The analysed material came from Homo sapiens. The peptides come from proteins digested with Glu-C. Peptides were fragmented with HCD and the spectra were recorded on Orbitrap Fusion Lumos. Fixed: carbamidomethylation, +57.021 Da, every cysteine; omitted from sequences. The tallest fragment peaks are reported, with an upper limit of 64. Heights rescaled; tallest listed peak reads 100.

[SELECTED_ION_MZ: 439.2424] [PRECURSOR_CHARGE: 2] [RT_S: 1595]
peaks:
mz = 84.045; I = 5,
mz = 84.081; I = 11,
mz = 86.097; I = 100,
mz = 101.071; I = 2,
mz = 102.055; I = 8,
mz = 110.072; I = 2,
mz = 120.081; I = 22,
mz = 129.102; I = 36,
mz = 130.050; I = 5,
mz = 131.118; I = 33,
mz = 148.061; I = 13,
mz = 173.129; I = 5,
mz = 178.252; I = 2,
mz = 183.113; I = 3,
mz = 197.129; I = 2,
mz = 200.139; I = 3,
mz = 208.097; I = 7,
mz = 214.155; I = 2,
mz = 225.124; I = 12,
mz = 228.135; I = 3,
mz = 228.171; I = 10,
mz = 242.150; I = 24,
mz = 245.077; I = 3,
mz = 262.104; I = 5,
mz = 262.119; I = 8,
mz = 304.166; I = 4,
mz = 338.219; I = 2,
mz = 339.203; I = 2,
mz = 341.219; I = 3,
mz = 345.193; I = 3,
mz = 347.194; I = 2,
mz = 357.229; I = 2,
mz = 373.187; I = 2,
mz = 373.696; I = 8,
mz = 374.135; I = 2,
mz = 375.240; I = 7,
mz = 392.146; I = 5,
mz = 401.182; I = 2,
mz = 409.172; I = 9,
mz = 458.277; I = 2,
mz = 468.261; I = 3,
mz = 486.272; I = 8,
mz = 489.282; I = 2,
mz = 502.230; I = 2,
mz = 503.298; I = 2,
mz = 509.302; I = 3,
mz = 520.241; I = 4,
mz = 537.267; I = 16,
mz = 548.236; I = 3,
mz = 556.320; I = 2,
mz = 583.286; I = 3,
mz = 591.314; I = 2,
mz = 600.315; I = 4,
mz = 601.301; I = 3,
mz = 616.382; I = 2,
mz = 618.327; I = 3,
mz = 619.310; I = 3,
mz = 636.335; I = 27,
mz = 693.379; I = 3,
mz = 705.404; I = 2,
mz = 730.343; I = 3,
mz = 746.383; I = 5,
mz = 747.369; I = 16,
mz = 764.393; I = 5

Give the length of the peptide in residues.
7 amino acid residues.

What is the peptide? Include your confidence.
LQVKFNE, 0.99

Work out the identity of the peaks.
imm. E-H2O (84.045); imm. K-NH3 (84.081); imm. L/I (86.097); imm. Q (101.071); imm. E (102.055); imm. F (120.081); y1-H2O (130.050); y1 (148.061); internal-QV-CO (200.139); a2 (214.155); b2-NH3 (225.124); internal-QV (228.135); internal-VK (228.171); b2 (242.150); y2-NH3 (245.077); y2 (262.104); internal-FN (262.119); b3 (341.219); y6-H2O^2 (373.696); internal-VKF (375.240); y3-NH3 (392.146); y3 (409.172); internal-VKFN (489.282); internal-QVKF (503.298); y4-NH3 (520.241); y4 (537.267); b5 (616.382); y5-H2O (618.327); y5-NH3 (619.310); y5 (636.335); y6-H2O (746.383); y6-NH3 (747.369); y6 (764.393)

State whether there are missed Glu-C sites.
No.

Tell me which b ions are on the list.
b2, b3 and b5.

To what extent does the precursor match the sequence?
The theoretical value, m/z 439.2425, yields a relative error of -0.3 ppm.